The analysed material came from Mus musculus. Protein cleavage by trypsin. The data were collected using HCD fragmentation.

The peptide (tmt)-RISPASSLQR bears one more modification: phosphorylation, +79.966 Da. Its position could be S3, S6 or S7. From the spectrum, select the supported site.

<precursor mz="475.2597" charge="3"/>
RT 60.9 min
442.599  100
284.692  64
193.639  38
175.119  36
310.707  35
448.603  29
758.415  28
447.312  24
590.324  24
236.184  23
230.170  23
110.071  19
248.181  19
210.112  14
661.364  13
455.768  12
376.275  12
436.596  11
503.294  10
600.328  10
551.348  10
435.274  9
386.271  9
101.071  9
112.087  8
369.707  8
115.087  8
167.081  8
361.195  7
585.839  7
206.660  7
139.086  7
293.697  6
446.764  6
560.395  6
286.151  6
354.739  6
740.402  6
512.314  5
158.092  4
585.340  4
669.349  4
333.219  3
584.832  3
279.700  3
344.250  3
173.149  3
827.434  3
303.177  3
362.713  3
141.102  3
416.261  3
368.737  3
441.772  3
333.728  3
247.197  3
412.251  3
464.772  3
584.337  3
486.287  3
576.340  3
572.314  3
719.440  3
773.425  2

It is on S3, making the peptide (tmt)-RIS(ph)PASSLQR. Take y5 at 590.324, y6 at 661.364 and y7 at 758.415: this evidence fits S3 and not S6. y5 at 590.324, y6 at 661.364 and y7 at 758.415 can be explained by S3 but not by S7.

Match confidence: 99%
Fragment ions: 101.07 Imm-Q, 112.09 Imm-R-NH3, 158.09 y1-NH3, 175.12 y1, 193.64 b1(2+), 230.17 intact tag, 284.69 b3-H3PO4(2+), 286.15 y2-NH3, 303.18 y2, 333.22 b4-H3PO4(2+), 368.74 b5-H3PO4(2+), 386.27 b1, 412.25 b6-H3PO4(2+), 416.26 y3, 442.60 parent-H3PO4(3+), 455.77 b7-H3PO4(2+), 503.29 y4, 512.31 b8-H3PO4(2+), 572.31 y5-H2O, 576.34 b9-H3PO4(2+), 590.32 y5, 661.36 y6, 740.40 y7-H2O, 758.42 y7, 827.43 y8-H3PO4